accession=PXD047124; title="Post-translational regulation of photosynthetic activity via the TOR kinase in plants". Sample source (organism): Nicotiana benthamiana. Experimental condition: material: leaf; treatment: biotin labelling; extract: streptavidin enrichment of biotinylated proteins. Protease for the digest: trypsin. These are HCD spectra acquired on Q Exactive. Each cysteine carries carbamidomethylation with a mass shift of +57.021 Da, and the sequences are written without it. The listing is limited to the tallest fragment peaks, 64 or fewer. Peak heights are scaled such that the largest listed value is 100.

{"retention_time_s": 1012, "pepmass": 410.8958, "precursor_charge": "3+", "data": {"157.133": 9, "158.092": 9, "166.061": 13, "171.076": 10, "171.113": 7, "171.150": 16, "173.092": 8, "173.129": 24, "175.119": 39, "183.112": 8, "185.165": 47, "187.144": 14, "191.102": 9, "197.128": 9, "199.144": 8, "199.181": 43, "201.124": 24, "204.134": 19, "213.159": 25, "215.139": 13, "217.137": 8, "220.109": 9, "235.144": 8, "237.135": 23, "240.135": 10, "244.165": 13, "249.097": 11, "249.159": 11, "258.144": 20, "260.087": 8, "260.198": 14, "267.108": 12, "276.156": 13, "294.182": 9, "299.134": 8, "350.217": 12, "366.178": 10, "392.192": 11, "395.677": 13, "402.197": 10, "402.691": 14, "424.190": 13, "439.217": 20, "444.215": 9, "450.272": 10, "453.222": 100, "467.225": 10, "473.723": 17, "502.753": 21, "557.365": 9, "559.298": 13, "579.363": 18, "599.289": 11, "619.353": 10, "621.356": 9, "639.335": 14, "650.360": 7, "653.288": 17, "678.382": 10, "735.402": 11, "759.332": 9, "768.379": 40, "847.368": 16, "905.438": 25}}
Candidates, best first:
* LLVHETVYEK (prob. 99%)
Chemical formula: C57H91N13O17; Monoisotopic mass: 1229.6656 Da; Mass error: -0.0 ppm; Matched intensity: 34%; Bonds covered: 7 of 9
Fragment annotation:
  199.181 a2+
  258.144 y2-H2O+
  276.156 y2+
  350.217 internal-LVH
  366.178 internal-VHE
  439.217 y3+
  444.215 y7-H2O++
  453.222 y7++
  467.225 internal-VHET
  502.753 y8++
  559.298 y9++
  639.335 y5+
  768.379 y6+
  905.438 y7+